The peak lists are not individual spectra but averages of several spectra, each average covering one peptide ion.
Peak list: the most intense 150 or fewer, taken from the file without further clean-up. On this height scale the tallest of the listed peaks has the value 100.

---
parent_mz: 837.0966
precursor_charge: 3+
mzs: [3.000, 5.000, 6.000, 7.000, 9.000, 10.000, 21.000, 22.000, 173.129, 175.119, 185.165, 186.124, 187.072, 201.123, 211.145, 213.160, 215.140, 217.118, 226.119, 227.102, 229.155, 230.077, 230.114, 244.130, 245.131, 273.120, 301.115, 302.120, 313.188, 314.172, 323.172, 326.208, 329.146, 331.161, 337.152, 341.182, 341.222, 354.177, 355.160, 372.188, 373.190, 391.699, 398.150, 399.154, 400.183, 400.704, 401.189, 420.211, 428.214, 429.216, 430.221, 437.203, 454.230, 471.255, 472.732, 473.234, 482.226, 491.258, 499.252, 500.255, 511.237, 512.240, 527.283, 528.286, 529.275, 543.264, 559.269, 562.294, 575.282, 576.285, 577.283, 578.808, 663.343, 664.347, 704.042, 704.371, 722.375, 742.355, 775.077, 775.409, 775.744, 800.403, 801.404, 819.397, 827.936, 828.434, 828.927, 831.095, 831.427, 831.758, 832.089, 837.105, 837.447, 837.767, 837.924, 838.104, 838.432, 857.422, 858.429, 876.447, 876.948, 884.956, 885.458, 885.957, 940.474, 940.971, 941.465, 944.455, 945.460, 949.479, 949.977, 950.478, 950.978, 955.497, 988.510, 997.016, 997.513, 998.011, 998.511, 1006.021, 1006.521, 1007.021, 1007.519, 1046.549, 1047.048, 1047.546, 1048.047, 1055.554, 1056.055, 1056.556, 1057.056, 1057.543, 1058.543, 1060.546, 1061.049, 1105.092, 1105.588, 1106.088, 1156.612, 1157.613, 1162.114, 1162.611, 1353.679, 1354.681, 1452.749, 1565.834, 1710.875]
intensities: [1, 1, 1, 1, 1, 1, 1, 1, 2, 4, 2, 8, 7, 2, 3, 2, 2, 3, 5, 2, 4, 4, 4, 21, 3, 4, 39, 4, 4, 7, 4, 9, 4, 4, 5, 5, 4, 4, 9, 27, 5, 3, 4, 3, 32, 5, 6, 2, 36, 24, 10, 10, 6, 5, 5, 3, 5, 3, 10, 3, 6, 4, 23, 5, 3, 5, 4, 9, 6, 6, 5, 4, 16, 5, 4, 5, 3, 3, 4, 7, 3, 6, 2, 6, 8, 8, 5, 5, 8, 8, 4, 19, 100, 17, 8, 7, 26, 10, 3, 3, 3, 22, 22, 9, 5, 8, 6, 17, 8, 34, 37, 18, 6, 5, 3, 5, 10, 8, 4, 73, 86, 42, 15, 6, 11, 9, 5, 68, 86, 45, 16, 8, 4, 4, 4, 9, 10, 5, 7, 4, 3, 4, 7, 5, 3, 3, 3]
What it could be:
1) ADNVVLENGGRLDVLSGHTATNTR (confidence 0.99)
Modifications: none; Molecular formula: C103H173N35O38; Calculated monoisotopic mass: 2508.2681 Da; Intensity explained: 73%; Bond coverage: 17 of 23
Identified fragments: 175.119 [y1] | 491.258 [y4] | 562.294 [y5] | 663.343 [y6] | 800.403 [y7] | 400.704 [y7^2+] | 857.422 [y8] | 944.455 [y9] | 472.732 [y9^2+] | 1057.543 [y10] | 529.275 [y10^2+] | 1156.612 [y11] | 578.808 [y11^2+] | 827.936 [y16^2+] | 884.956 [y17^2+] | 949.479 [y18^2+] | 1006.021 [y19^2+] | 1055.554 [y20^2+] | 1105.092 [y21^2+] | 1162.114 [y22^2+] | 775.077 [y22^3+] | 187.072 [b2] | 301.115 [b3] | 400.183 [b4] | 499.252 [b5] | 1353.679 [b13] | 1452.749 [b14] | 1565.834 [b15] | 1060.546 [b21^2+] | 323.172 [y6-18^2+] | 391.699 [y7-18^2+] | 420.211 [y8-18^2+] | 876.447 [y17-17^2+] | 940.474 [y18-18^2+] | 940.971 [y18-17^2+] | 997.016 [y19-18^2+] | 997.513 [y19-17^2+] | 1046.549 [y20-18^2+] | 1047.048 [y20-17^2+] | 482.226 [b5-17] | 273.120 [a3] | 372.188 [a4] | 471.255 [a5] | 831.095 [precursor-18^3+] | 831.427 [precursor-17^3+] | 837.105 [precursor^3+] | 173.129 [internal LS-28] | 185.165 [internal VL-28] | 201.123 [internal LS] | 213.160 [internal VL] | 230.077 [internal DN] | 313.188 [internal NVV] | 329.146 [internal DNV] | 428.214 [internal DNVV] | 302.120 [b3 M+1] | 373.190 [a4 M+1] | 401.189 [b4 M+1] | 473.234 [y9^2+ M+1] | 500.255 [b5 M+1] | 664.347 [y6 M+1] | 775.409 [y22^3+ M+1] | 775.744 [y22^3+ M+2] | 801.404 [y7 M+1] | 828.434 [y16^2+ M+1] | 828.927 [y16^2+ M+2] | 831.758 [precursor-17^3+ M+1] | 832.089 [precursor-17^3+ M+2] | 858.429 [y8 M+1] | 876.948 [y17-17^2+ M+1] | 885.458 [y17^2+ M+1] | 885.957 [y17^2+ M+2] | 941.465 [y18-17^2+ M+1] | 945.460 [y9 M+1] | 949.977 [y18^2+ M+1] | 950.478 [y18^2+ M+2] | 950.978 [y18^2+ M+3] | 998.011 [y19-17^2+ M+1] | 998.511 [y19-17^2+ M+2] | 1006.521 [y19^2+ M+1] | 1007.021 [y19^2+ M+2] | 1007.519 [y19^2+ M+3] | 1047.546 [y20-17^2+ M+1] | 1048.047 [y20-17^2+ M+2] | 1056.055 [y20^2+ M+1] | 1056.556 [y20^2+ M+2] | 1057.056 [y20^2+ M+3] | 1058.543 [y10 M+1] | 1061.049 [b21^2+ M+1] | 1105.588 [y21^2+ M+1] | 1106.088 [y21^2+ M+2] | 1157.613 [y11 M+1] | 1162.611 [y22^2+ M+1] | 1354.681 [b13 M+1]

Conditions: Organism: Escherichia coli. The peptide ions were fragmented by HCD.